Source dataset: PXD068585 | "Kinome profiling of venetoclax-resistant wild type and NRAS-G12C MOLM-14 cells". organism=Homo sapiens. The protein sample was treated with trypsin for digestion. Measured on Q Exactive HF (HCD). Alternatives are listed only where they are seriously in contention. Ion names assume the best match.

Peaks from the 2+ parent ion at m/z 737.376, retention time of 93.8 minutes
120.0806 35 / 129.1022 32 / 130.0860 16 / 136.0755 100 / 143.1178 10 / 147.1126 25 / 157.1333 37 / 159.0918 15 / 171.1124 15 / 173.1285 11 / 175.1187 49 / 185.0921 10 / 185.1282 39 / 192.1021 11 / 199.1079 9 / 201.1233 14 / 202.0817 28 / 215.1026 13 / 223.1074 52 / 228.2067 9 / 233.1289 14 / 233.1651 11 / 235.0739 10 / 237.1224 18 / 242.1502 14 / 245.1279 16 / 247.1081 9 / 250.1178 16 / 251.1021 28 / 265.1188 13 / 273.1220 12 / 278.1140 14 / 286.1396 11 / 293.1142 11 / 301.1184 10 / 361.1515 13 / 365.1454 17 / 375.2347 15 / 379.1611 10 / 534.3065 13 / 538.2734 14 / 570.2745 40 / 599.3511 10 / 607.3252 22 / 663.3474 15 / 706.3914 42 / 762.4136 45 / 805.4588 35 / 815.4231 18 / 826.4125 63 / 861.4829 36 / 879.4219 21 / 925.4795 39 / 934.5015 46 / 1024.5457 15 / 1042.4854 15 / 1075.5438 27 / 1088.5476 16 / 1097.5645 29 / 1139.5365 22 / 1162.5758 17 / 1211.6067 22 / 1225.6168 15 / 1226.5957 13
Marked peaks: immonium Y 136.0755; a2 157.1333; y1 175.1187; b2 185.1282; internal-SNY 365.1454; y4 534.3065; y5-64 599.3511; y5 663.3474; y6-64 762.4136; y6 826.4125; y7-64 861.4829; y7 925.4795; y8-64 1024.5457; y8 1088.5476; y10-64 1225.6168
Hits:
#1 LASNYVYEVM[+15.9949]LR 99%
Mods: oxidation on M10
Chemical formula: C66H104N16O20S
Theoretical neutral mass: 1472.7334 Da
Bonds covered: 7 of 11
Source protein: Tyrosine-protein kinase Tec (TEC, P42680)
Position in protein: 589-600
Protein's organism: Homo sapiens
Precursor neutral mass: 1472.737 Da
Residues whose order the peaks leave open: L1-A2, S3-N4, V9-L11
Probably co-isolated: YTNYEVVTMVTR [z=2] - b2 265.1188; y3 375.2347; b3 379.1611; y5 607.3252; y6 706.3914; y7 805.4588; y8 934.5015; y9 1097.5645; y10 1211.6067